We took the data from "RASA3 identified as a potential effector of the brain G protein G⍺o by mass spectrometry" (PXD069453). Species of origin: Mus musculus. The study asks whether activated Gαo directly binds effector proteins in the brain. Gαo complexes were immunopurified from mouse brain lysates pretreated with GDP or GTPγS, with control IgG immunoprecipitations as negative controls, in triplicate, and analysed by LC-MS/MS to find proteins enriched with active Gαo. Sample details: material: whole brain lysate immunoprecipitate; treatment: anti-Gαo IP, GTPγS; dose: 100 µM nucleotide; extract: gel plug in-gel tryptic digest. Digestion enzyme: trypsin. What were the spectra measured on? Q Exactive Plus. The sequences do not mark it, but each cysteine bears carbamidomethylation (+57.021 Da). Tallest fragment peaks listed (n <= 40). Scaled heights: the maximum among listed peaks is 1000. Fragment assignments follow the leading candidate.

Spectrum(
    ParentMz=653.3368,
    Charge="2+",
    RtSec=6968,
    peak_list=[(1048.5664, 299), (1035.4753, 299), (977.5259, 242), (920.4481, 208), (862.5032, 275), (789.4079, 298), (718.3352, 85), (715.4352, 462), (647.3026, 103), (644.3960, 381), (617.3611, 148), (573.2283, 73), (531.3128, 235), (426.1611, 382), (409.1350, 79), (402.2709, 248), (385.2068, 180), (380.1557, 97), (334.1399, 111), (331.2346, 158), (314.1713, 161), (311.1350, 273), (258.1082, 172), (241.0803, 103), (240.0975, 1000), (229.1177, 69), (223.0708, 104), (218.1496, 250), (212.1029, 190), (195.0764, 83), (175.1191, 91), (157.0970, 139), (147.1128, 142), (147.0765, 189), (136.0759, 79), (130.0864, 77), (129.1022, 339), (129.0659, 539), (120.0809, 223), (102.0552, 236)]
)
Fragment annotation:
147.1128 y1+
218.1496 y2+
331.2346 y3+
402.2709 y4+
531.3128 y5+
644.3960 y6+
715.4352 y7+
862.5032 y8+
977.5259 y9+
1048.5664 y10+
258.1082 b2+
129.1022 y1-H2O+
130.0864 y1-NH3+
240.0975 b2-H2O+
241.0803 b2-NH3+
311.1350 b3-H2O+
426.1611 b4-H2O+
573.2283 b5-H2O+
102.0552 a1+
314.1713 int(AIE)
334.1399 int(ADF)
385.2068 int(AIEA)
120.0809 immonium F
Peptide matches:
1. EQADFAIEALAK	about even
2. EQADFALEALAK	about even
The sequence fits with Ile and with Leu.
Observed mass: 1304.659 Da